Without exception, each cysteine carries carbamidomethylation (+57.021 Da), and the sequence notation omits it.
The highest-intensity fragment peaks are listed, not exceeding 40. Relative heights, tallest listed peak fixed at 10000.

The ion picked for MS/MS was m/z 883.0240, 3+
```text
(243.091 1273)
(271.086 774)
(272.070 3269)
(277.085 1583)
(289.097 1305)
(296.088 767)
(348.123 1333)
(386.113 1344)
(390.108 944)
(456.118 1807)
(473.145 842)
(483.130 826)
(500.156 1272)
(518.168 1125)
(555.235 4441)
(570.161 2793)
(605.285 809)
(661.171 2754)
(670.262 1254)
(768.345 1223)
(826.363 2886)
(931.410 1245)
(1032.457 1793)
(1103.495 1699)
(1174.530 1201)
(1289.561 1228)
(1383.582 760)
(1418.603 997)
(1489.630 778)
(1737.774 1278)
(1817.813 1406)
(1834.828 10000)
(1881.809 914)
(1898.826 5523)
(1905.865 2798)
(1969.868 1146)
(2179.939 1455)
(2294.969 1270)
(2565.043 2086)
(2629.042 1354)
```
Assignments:
555.235  y4+
670.262  y5+
826.363  y6+
1383.582  y11+
1898.826  y16+
1969.868  y17+
289.097  b2+
518.168  b4+
1737.774  y15-CH4SO+
1834.828  y16-CH4SO+
1881.809  y16-NH3+
1905.865  y17-CH4SO+
2179.939  y19-CH4SO+
2294.969  y20-CH4SO+
271.086  b2-H2O+
272.070  b2-NH3+
386.113  b3-H2O+
500.156  b4-H2O+
661.171  b5-NH3+
390.108  internal CDN
Interpretation: QCDNCAPGTLM[Oxidation]ASHFDRDYCGR (prob. 85%)
Mods: oxidation on M11
Theoretical neutral mass: 2646.0468 Da
Precursor mass error: +1.3 ppm
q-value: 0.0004
From protein: Ribosomal protein S27a, putative (PF3D7_1402500, Q8IM64)
Protein's organism: Plasmodium falciparum

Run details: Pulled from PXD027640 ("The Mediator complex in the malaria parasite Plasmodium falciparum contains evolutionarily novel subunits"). This one is from Plasmodium falciparum 3D7. The study asks whether Plasmodium falciparum has a Mediator complex. It identifies interaction partners of the conserved Mediator subunit PfMed31 by co-immunoprecipitation of HA-tagged PfMed31 from parasites, followed by mass spectrometry. Only one pull-down run is deposited. The digest was prepared with trypsin. The instrument in this experiment was Q Exactive.